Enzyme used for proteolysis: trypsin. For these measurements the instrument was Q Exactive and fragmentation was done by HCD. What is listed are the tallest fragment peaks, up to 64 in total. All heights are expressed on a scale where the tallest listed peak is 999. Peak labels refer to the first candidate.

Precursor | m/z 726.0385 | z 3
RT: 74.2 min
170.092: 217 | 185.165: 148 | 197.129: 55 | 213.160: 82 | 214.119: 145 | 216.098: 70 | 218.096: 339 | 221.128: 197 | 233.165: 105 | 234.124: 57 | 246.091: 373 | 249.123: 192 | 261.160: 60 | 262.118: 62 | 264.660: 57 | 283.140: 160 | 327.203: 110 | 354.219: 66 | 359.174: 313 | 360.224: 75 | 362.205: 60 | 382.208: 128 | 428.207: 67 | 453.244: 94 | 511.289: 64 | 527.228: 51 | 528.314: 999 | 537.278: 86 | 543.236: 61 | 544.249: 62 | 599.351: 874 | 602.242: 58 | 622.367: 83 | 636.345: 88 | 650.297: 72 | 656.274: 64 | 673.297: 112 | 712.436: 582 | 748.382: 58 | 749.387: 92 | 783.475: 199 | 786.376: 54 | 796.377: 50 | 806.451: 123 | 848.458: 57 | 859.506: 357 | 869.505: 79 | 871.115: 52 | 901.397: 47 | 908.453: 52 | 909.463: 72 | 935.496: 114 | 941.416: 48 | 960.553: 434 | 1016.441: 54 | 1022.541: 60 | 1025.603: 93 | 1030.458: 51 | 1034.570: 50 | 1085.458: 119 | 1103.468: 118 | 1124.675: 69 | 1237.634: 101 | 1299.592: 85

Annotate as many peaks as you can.
360.224 y3 +NVK, 528.314 y5 +PA, 264.660 y5 2+, 599.351 y6 +A, 712.436 y7 +I, 859.506 y8 +F, 960.553 y9 +T, 909.463 y18 2+, 246.091 b2 +NM, 359.174 b3 +L, 544.249 b6 +GGA, 673.297 b7 +E, 786.376 b8 +L, 1016.441 b10 +DD, 1103.468 b11 +S, 511.289 y5-NH3, 527.228 b6-NH3, 656.274 b7-NH3, 1085.458 b11-H2O, 1299.592 b13-H2O, 218.096 a2, 214.119 internal NV, 221.128 internal TF-CO, 233.165 internal FI-CO, 249.123 internal TF, 261.160 internal FI, 283.140 internal PAN, 362.205 internal ITF, 382.208 internal PANV

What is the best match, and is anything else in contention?
- NMLGGAELDDSITFIAPANVK (prob. 99%)

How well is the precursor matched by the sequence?
The theoretical value, m/z 726.0367, yields a relative error of +2.5 ppm.

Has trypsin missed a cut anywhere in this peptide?
Zero missed sites.

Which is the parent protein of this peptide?
Cathepsin L (PSYICH_LOCUS10168, A0A9P0D0D5), residues 99 to 119.